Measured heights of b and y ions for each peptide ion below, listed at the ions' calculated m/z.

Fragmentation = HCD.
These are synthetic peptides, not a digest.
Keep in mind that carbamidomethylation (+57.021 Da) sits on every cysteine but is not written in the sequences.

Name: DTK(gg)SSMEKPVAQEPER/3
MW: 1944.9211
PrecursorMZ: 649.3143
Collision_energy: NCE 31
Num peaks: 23
175.12 7 y(1)
217.08 8 b(2)
401.21 20 y(3)
459.22 24 b(3)
463.24 40 y(8)^2
527.29 12 y(9)^2
530.26 11 y(4)
546.25 4 b(4)
591.81 4 y(10)^2
644.81 2 b(11)^2
657.33 10 y(11)^2
658.32 19 y(5)
700.85 33 y(12)^2
729.35 38 y(6)
744.36 100 y(13)^2
764.32 3 b(6)
828.42 15 y(7)
865.43 26 y(14)^2
893.37 5 b(7)
925.47 86 y(8)
1021.46 2 b(8)
1053.57 6 y(9)
1182.61 2 y(10)

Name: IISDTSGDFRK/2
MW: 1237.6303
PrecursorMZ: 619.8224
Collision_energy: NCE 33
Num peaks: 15
147.11 2 y(1)
227.18 17 b(2)
314.21 2 b(3)
405.71 5 y(7)^2
450.28 29 y(3)
463.22 2 y(8)^2
506.74 10 y(9)^2
563.28 6 y(10)^2
565.31 2 y(4)
622.33 7 y(5)
709.36 15 y(6)
810.41 27 y(7)
925.44 13 y(8)
1012.47 100 y(9)
1125.55 10 y(10)

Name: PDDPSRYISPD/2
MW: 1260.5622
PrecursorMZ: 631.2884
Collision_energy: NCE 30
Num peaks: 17
213.09 16 b(2)
231.10 100 y(2)
318.13 32 y(3)
328.11 27 b(3)
416.19 7 b(7)^2
467.74 1 y(8)^2
472.73 5 b(8)^2
516.24 12 b(9)^2
564.77 4 b(10)^2
668.30 4 b(6)
831.36 9 b(7)
837.41 2 y(7)
934.46 43 y(8)
944.45 29 b(8)
1031.48 39 b(9)
1049.49 15 y(9)
1164.52 13 y(10)

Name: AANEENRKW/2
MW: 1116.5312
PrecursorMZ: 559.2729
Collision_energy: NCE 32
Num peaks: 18
143.08 51 b(2)
205.10 23 y(1)
257.12 23 b(3)
333.19 9 y(2)
366.69 9 y(5)^2
386.17 9 b(4)
431.21 23 y(6)^2
457.23 9 b(8)^2
488.24 98 y(7)^2
489.29 12 y(3)
523.75 79 y(8)^2
603.34 58 y(4)
732.38 98 y(5)
785.35 12 b(7)
861.42 86 y(6)
913.45 21 b(8)
975.46 100 y(7)
1046.50 9 y(8)

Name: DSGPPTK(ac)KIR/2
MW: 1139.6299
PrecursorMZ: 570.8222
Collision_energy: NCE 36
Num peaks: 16
175.12 10 y(1)
203.07 3 b(2)
260.09 2 b(3)
288.20 6 y(2)
344.23 2 y(5)^2
357.14 3 b(4)
392.76 23 y(6)^2
416.30 7 y(3)
441.28 73 y(7)^2
469.79 21 y(8)^2
513.31 12 y(9)^2
586.40 8 y(4)
687.45 15 y(5)
784.50 100 y(6)
881.56 19 y(7)
938.58 10 y(8)

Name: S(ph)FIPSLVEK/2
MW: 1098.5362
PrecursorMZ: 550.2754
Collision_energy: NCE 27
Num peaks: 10
147.11 1 y(1)
276.16 1 y(2)
315.07 6 b(2)
336.70 7 y(6)^2
375.22 1 y(3)
393.24 4 y(7)^2
428.16 12 b(3)
575.34 2 y(5)
672.39 100 y(6)
785.48 8 y(7)

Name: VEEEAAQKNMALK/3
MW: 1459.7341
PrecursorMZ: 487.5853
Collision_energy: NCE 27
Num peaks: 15
147.11 7 y(1)
229.12 25 b(2)
260.20 4 y(2)
331.23 2 y(3)
452.26 4 y(8)^2
462.27 1 y(4)
487.78 16 y(9)^2
552.30 13 y(10)^2
576.32 5 y(5)
616.82 100 y(11)^2
681.34 99 y(12)^2
704.41 5 y(6)
832.47 4 y(7)
903.51 4 y(8)
974.55 4 y(9)

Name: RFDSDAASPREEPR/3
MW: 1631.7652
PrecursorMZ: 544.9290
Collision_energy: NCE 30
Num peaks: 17
175.12 8 y(1)
272.17 75 y(2)
392.21 1 y(6)^2
401.21 2 y(3)
419.20 7 b(3)
435.73 2 y(7)^2
506.76 47 y(9)^2
552.27 2 b(10)^2
607.79 10 y(11)^2
616.79 6 b(11)^2
621.26 23 b(5)
665.31 3 y(12)^2
681.31 100 b(12)^2
692.30 6 b(6)
738.84 8 y(13)^2
763.34 5 b(7)
850.37 3 b(8)

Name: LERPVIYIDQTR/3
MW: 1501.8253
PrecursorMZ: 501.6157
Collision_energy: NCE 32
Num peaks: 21
175.12 10 y(1)
243.13 3 b(2)
276.17 7 y(2)
298.18 5 b(5)^2
316.67 3 y(5)^2
354.72 3 b(6)^2
398.20 2 y(6)^2
399.24 9 b(3)
404.23 38 y(3)
436.26 5 b(7)^2
492.80 2 b(8)^2
496.29 2 b(4)
519.25 100 y(4)
595.36 62 b(5)
630.86 5 y(10)^2
632.34 64 y(5)
695.38 8 y(11)^2
708.44 68 b(6)
795.40 43 y(6)
871.50 32 b(7)
908.48 2 y(7)

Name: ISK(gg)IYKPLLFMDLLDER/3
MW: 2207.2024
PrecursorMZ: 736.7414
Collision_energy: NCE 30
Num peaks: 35
175.12 11 y(1)
201.12 34 b(2)
304.16 62 y(2)
419.19 23 y(3)
443.26 31 b(3)
446.22 8 y(7)^2
472.78 5 b(7)^2
519.75 8 y(8)^2
529.32 9 b(8)^2
532.27 38 y(4)
556.35 19 b(4)
585.87 12 b(9)^2
645.36 42 y(5)
659.40 13 b(10)^2
681.36 22 y(11)^2
719.41 19 b(5)
724.92 4 b(11)^2
745.41 18 y(12)^2
760.38 100 y(6)
782.43 15 b(12)^2
826.94 13 y(13)^2
847.50 8 b(6)
883.48 26 y(14)^2
891.42 84 y(7)
944.56 8 b(7)
953.03 4 b(15)^2
1004.55 21 y(15)^2
1038.49 72 y(8)
1048.07 34 y(16)^2
1057.64 19 b(8)
1151.58 23 y(9)
1170.72 17 b(9)
1264.66 4 y(10)
1317.79 8 b(10)
1361.71 22 y(11)

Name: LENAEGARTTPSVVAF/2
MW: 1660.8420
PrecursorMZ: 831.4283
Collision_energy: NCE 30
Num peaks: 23
166.09 66 y(1)
237.12 75 y(2)
243.13 50 b(2)
336.19 9 y(3)
357.18 37 b(3)
428.21 18 b(4)
522.26 11 b(10)^2
557.26 9 b(5)
614.30 69 b(12)^2
619.34 13 y(6)
663.84 43 b(13)^2
713.37 34 b(14)^2
748.89 17 b(15)^2
841.42 10 b(8)
942.46 10 b(9)
977.54 10 y(9)
1043.51 95 b(10)
1105.60 20 y(11)
1227.60 38 b(12)
1234.64 13 y(12)
1326.66 100 b(13)
1419.72 16 y(14)
1425.73 44 b(14)

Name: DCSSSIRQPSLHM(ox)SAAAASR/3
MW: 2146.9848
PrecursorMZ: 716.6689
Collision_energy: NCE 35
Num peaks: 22
175.12 74 y(1)
262.15 9 y(2)
276.06 35 b(2)
333.19 9 y(3)
363.10 9 b(3)
404.23 13 y(4)
459.22 30 y(9)^2
475.26 26 y(5)
546.30 35 y(6)
607.80 9 y(12)^2
633.33 100 y(7)
671.83 4 y(13)^2
749.88 9 y(14)^2
758.34 9 b(13)^2
780.37 30 y(8)
893.45 9 y(17)^2
917.43 9 y(9)
934.40 13 b(8)
936.97 17 y(18)^2
1030.51 4 y(10)
1118.49 13 b(10)
1231.57 39 b(11)

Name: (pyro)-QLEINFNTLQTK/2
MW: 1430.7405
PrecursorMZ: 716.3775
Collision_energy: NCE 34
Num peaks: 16
147.11 30 y(1)
225.12 63 b(2)
248.16 50 y(2)
354.17 83 b(3)
376.22 38 y(3)
467.25 18 b(4)
489.30 31 y(4)
581.29 11 b(5)
590.35 27 y(5)
604.32 3 y(10)^2
704.39 62 y(6)
728.36 24 b(6)
851.46 55 y(7)
965.51 100 y(8)
1078.59 13 y(9)
1285.64 4 b(11)

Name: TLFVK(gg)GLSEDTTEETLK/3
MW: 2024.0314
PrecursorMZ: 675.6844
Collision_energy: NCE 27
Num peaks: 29
147.11 8 y(1)
215.14 72 b(2)
260.20 6 y(2)
360.69 1 y(6)^2
361.24 7 y(3)
362.21 22 b(3)
411.22 2 y(7)^2
461.28 6 b(4)
490.29 17 y(4)
576.77 2 y(10)^2
619.33 13 y(5)
661.82 1 y(12)^2
703.41 6 b(5)
720.38 26 y(6)
760.44 2 b(6)
782.89 94 y(13)^2
821.43 23 y(7)
832.42 44 y(14)^2
832.90 25 b(14)^2
873.52 5 b(7)
905.96 100 y(15)^2
936.45 39 y(8)
960.55 1 b(8)
962.50 5 y(16)^2
1065.49 19 y(9)
1152.53 42 y(10)
1265.61 9 y(11)
1322.63 47 y(12)
1564.77 6 y(13)